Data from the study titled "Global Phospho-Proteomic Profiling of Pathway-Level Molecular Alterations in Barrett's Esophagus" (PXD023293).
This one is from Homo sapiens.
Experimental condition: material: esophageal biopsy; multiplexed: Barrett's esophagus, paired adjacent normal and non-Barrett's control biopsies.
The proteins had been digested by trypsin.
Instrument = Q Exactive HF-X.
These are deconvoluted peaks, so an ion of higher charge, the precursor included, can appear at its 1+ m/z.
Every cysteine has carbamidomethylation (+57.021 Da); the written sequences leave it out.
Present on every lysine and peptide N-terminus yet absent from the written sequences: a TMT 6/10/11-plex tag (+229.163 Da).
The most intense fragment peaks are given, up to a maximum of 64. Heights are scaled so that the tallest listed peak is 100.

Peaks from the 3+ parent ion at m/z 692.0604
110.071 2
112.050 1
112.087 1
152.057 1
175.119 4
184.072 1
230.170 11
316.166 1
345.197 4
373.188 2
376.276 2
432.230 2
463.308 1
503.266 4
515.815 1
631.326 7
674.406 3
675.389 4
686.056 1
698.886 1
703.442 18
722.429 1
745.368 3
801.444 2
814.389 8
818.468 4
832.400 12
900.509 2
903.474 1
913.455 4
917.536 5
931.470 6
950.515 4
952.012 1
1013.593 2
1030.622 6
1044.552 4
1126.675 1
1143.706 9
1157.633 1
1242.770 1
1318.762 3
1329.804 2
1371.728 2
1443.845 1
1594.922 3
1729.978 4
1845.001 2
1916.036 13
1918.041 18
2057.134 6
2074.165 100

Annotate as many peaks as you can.
- y1 +R, 175.119
- y4 +KNG, 703.442
- y5 +D, 818.468
- y6 +V, 917.536
- y7 +I, 1030.622
- y7++, 515.815
- y8 +I, 1143.706
- y9 +V, 1242.770
- y10 +S, 1329.804
- y11 +N, 1443.845
- y11++, 722.429
- y14 +SAQ, 1729.978
- b1 +D, 345.197
- b2 +S, 432.230
- b3 +A, 503.266
- b4 +Q, 631.326
- b5 +N, 745.368
- b6 +S, 832.400
- b7 +V, 931.470
- b8 +I, 1044.552
- b9 +I, 1157.633
- b11 +VD, 1371.728
- y5-NH3, 801.444
- y6-NH3, 900.509
- y7-NH3, 1013.593
- y8-NH3, 1126.675
- b6-H2O, 814.389
- b7-H2O, 913.455
- a7, 903.474
- precursor-H2O+++, 686.056
- precursor, 2074.165
- R-NH3 immonium, 112.087
- whole tag, 230.170

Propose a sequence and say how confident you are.
DSAQNSVIIVDKNGR, firm

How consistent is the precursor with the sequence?
The theoretical value, m/z 692.0601, yields a relative error of +0.5 ppm.

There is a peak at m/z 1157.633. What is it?
mz=1157.633; ion=b9; description=the first 9 residues (DSAQNSVII), charge 1+

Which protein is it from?
Transferrin receptor protein 1 (TFRC, P02786), residues 194 to 208.